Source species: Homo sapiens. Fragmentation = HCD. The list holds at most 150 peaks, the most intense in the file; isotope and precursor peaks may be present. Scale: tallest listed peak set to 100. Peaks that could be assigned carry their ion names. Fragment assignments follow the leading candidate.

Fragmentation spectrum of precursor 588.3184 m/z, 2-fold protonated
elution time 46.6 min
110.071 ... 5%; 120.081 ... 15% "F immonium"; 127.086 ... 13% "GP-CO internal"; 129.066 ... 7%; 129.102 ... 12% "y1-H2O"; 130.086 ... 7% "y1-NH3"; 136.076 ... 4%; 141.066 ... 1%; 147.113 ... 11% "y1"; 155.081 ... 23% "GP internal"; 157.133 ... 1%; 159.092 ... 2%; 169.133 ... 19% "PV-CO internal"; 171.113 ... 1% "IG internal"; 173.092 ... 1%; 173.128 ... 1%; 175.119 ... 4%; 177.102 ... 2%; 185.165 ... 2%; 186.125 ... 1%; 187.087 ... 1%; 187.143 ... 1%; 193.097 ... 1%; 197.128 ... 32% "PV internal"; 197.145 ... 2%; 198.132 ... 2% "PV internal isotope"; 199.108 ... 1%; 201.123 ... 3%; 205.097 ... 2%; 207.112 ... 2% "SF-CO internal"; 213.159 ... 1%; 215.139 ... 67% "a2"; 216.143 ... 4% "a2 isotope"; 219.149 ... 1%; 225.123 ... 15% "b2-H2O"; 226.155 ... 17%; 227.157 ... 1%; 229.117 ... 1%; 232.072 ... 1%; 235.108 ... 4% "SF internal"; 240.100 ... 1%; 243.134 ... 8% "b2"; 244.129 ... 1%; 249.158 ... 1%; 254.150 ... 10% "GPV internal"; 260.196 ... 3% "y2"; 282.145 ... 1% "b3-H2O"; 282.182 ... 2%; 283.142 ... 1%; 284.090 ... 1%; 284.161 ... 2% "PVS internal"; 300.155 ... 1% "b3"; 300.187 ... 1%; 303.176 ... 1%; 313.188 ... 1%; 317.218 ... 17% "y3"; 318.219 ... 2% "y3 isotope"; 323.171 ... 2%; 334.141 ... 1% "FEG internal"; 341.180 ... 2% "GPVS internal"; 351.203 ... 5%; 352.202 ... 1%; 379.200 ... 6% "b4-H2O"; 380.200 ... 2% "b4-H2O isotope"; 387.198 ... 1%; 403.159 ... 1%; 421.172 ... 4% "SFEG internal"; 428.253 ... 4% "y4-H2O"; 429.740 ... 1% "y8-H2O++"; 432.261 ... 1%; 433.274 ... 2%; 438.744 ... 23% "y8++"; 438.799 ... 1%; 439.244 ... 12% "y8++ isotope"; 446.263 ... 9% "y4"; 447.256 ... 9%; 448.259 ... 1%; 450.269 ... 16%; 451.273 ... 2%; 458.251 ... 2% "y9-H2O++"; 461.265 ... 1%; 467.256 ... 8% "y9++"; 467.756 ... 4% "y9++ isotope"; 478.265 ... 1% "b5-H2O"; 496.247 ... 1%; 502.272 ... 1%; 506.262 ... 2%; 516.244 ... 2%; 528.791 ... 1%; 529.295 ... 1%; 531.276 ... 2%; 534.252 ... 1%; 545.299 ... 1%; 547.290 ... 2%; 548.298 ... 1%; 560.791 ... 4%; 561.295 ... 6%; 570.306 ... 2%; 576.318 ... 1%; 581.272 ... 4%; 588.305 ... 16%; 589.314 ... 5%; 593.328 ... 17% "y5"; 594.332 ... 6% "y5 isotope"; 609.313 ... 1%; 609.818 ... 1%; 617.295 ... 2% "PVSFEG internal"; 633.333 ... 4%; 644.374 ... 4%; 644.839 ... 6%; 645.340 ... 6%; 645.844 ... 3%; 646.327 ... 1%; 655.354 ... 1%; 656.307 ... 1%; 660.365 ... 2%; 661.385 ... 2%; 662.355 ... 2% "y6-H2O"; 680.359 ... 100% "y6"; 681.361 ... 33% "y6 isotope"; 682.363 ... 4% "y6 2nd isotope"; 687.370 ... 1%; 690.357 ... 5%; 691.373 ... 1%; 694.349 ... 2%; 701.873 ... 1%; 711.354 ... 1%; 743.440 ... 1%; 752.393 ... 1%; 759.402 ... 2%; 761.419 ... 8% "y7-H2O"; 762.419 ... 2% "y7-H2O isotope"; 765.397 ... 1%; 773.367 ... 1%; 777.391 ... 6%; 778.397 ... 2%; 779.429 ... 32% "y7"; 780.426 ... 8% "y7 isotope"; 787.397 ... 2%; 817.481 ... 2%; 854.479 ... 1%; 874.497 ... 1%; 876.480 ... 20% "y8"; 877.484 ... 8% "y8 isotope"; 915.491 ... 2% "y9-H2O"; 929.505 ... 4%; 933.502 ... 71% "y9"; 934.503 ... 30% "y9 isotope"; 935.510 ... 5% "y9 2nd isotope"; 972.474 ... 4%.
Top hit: EIGPVSFEGLK (0.99)
Molecular formula: C54H86N12O17
Monoisotopic mass: 1174.6234 Da
Precursor error: -1.0 ppm
Share of listed intensity explained: 74%
Organism: Homo sapiens